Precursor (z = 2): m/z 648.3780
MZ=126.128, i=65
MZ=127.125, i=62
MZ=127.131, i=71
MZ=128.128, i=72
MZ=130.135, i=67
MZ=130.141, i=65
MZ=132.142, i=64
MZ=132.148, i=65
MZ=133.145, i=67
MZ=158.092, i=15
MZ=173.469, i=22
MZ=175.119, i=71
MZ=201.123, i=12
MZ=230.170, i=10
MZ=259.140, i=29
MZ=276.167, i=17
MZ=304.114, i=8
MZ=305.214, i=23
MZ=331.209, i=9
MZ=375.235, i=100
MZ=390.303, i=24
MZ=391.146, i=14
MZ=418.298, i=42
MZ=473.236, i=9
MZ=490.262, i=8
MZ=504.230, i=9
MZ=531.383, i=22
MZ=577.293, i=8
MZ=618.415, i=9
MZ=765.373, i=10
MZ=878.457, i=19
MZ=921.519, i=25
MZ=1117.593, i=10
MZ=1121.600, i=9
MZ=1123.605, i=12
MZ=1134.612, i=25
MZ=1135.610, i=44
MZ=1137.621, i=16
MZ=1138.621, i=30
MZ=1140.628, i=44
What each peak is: y(1) +R = 175.12 | y(2) +T = 276.17 | y(3) +V = 375.24 | y(4) +D = 490.26 | y(5) +S = 577.29 | y(7) +ST = 765.37 | y(8) +I = 878.46 | b(1) +[iTRAQ8plex]-I = 418.30 | b(2) +I = 531.38 | b(3) +S = 618.42 | b(6) +TSD = 921.52 | y(1)-NH3 = 158.09 | y(2)-NH3 = 259.14 | y(4)-NH3 = 473.24 | a(1) = 390.30 | internal TSD = 304.11 | internal STSD = 391.15 | tag ion = 305.21
Candidates, best first: {"[iTRAQ8plex]-IISTSDVTR": "99%"}
Modified residues: an iTRAQ 8-plex tag on the N-terminus; Chemical formula: C48[13C]7H98N15[15N]O19; Share of listed intensity explained: 35%; Backbone bonds with an ion: 8 of 8; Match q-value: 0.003; Stretches of unproven order: none

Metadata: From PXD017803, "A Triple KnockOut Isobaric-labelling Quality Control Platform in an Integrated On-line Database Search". The material is from Saccharomyces cerevisiae. The study presents a quality control platform for isobaric-tag (TMTpro) quantification built on a Triple Knock-Out yeast digest standard, in which knockout channels reveal ratio compression from ion interference. Labelled standard digests are acquired with different acquisition methods to compare interference and instrument performance. Digested with trypsin. Fragmentation mode: HCD.